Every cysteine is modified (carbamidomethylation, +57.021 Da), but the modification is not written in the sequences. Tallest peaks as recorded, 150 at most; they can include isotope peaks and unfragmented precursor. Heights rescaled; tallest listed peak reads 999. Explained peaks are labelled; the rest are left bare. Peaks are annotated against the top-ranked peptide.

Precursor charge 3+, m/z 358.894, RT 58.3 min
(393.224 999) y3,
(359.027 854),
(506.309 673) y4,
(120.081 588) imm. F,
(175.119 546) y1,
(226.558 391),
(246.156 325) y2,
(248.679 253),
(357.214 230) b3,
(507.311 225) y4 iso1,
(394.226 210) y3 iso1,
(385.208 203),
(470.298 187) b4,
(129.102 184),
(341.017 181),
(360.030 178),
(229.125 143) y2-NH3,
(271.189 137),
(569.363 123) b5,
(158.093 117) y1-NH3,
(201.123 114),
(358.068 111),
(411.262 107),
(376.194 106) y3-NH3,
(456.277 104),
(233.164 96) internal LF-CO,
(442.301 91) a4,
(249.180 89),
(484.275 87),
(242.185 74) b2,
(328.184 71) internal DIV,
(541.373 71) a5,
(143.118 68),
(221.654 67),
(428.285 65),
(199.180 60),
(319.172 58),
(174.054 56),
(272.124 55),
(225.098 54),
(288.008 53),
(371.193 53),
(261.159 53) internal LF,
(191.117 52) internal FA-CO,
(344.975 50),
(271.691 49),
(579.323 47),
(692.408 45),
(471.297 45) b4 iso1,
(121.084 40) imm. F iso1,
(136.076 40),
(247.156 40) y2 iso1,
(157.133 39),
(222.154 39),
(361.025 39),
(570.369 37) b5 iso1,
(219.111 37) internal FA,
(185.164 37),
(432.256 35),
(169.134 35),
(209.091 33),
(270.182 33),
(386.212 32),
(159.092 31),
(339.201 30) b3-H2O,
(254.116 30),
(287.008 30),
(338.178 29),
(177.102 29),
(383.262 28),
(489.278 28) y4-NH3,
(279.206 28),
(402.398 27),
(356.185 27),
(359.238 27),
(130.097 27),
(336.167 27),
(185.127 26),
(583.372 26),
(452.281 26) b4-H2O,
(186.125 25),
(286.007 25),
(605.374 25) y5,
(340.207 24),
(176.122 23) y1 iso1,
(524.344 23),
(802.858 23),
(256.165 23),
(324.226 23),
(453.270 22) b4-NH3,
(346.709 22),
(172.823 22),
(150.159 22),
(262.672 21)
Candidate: LKDIVLFAR - 0.99
Elemental formula: C51H87N13O12 | Monoisotopic mass: 1073.6597 Da | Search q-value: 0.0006 | Protein match: Type II secretion system F family protein (CBS1_05855, A0ABX5QS94) | Taxon: Fervidobacterium changbaicum | Precursor neutral mass: 1073.660 Da | Residues whose order the peaks leave open: L1-K2

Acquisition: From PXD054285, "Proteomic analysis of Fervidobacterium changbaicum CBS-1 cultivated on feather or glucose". Origin (species): Fervidobacterium changbaicum. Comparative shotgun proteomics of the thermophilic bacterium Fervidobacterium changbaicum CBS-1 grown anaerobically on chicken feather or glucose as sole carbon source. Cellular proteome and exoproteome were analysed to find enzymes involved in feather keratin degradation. Conditions of this sample: strain: CBS-1; genome: CP026721. Proteins were subjected to digestion with trypsin. What were the spectra measured on? Orbitrap Exploris 480.